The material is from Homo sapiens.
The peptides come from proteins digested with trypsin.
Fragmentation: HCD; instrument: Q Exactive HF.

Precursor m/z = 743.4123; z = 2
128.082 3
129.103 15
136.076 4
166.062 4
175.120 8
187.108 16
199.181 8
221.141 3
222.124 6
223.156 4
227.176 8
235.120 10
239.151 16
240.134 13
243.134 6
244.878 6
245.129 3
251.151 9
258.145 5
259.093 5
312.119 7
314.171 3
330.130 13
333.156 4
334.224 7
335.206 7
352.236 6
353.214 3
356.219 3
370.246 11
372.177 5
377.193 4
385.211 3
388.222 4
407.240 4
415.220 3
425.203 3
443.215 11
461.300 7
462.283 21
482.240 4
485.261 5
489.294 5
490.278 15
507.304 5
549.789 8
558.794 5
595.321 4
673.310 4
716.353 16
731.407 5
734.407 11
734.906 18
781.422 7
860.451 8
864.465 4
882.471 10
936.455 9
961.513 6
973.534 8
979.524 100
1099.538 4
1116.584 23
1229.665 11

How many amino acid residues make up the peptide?
13 residues long.

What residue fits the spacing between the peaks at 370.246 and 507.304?
The distance between the peaks is 137.058, which fits the residue mass of histidine (H), 137.059.

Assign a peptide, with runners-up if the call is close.
QKIHPTSVISGYR
Probability: 99%

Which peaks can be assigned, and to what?
y9 (979.524), y10 (1116.584), p-17^2+ (734.906), b2-18 (239.151), internal SV (187.108), b4-17 (490.278), b2-17 (240.134), p-18^2+ (734.407), b3 (370.246), y11 (1229.665), internal HP (235.120), y8 (882.471), internal IH (251.151), y1 (175.120), y10-18^2+ (549.789), y7 (781.422), b3-18 (352.236), y9-18 (961.513), y10^2+ (558.794), b4 (507.304), b4-18 (489.294), internal ISG (258.145), y8-18 (864.465), y3-18 (377.193), immonium Y (136.076), y5 (595.321), y4 (482.240), internal IH-28 (223.156), internal PTSV (385.211)

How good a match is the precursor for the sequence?
That is an error of +0.1 ppm, since the calculated m/z is 743.4123.

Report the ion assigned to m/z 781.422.
m/z 781.422 is identified as y7, representing the last 7 residues (SVISGYR), charge 1+.